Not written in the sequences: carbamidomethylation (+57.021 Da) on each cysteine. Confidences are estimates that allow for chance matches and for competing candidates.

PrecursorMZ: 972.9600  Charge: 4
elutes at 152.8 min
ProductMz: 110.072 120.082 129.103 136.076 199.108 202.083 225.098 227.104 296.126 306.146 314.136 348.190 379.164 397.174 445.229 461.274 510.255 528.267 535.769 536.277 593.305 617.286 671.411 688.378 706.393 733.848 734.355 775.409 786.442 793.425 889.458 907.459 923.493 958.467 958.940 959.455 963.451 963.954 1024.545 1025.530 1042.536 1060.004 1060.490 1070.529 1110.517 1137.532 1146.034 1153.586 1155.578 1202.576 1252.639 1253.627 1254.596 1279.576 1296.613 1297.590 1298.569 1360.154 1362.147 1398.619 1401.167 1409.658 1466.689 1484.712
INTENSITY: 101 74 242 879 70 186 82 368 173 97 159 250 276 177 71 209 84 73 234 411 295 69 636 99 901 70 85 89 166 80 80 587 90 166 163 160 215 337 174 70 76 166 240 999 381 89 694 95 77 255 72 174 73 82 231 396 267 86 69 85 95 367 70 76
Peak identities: {"1070.53": "b(10)", "706.39": "b(7)", "136.08": "Imm-Y", "1146.03": "y(22)++", "671.41": "y(7)", "907.46": "b(9)", "536.28": "b(5)", "1110.52": "y(21)++", "227.10": "int PE", "1409.66": "y(27)++", "593.31": "b(6)", "1202.58": "y(23)++", "348.19": "y(4)", "129.10": "y(1)-H2O", "535.77": "b(10)++", "1296.61": "b(12)", "461.27": "y(5)", "202.08": "int SN", "1024.55": "y(10)", "296.13": "int PES-H2O", "1060.00": "y(20)++", "786.44": "y(8)", "314.14": "int PES", "110.07": "Imm-H", "688.38": "b(7)-H2O", "1401.17": "y(27)-NH3++", "1153.59": "y(11)", "923.49": "y(9)", "775.41": "b(8)-H2O", "1137.53": "y(22)-NH3++", "734.36": "b(14)-NH3++", "1279.58": "b(12)-NH3", "225.10": "b(2)", "793.43": "b(8)", "889.46": "b(9)-H2O", "1484.71": "b(14)", "1042.54": "a(10)", "528.27": "int PESTI", "1252.64": "y(12)", "445.23": "b(9)-H2O++", "199.11": "int TP", "733.85": "b(14)-H2O++", "1466.69": "b(14)-H2O"}
Sequence: HSTPIGISNYPESTIATSDVMSESMVETHDPILGSGK with an M+1 precursor
Conf.: 0.90
Molecular formula: C165H263N43O61S2; Bonds covered: 20 of 36; From protein: TP53-binding protein 1 (TP53BP1, Q12888); Protein's organism: Homo sapiens; Residues whose order the peaks leave open: H1-S2, T3-I5, P11-E12, S13-T14, S18-M25, P31-I32, G34-K37

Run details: Source organism: Homo sapiens. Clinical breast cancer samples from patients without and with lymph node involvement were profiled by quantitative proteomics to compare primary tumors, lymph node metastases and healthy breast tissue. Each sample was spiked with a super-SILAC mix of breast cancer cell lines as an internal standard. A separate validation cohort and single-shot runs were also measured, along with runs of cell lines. Conditions of this sample: material: cell line. Digested with trypsin. For these spectra the fragmentation method was HCD.